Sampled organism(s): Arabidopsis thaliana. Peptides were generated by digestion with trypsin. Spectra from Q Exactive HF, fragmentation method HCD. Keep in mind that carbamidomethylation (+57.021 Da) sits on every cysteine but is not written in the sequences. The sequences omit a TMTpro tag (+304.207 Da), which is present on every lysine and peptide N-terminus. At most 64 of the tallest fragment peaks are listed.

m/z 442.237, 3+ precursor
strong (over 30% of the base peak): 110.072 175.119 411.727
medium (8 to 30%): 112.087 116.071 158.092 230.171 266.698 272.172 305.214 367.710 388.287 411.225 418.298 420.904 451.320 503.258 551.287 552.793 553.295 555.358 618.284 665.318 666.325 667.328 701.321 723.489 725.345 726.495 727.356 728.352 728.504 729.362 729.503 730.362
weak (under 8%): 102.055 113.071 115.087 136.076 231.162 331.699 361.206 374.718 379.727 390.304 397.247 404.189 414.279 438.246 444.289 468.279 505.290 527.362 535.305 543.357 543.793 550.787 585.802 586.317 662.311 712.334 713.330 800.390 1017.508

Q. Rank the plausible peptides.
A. RVM[+15.9949]DVNDR
Estimated probability: 0.99

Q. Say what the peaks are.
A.
mz,ion
112.09,imm R-NH3
158.09,y1-NH3
175.12,y1
231.16,b1²⁺
305.21,intact tag
404.19,y3
411.73,b4²⁺
420.90,p-CH4SO³⁺
503.26,y4
543.36,b2-NH3
618.28,y5
701.32,y6-CH4SO
800.39,y7-CH4SO

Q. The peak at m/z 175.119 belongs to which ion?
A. It is y1 at m/z 175.119: the last residue (R), charge 1+.

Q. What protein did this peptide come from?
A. Formate--tetrahydrofolate ligase (THFS, Q9SPK5), residues 231 to 238 (other genes whose proteins hold it: 3).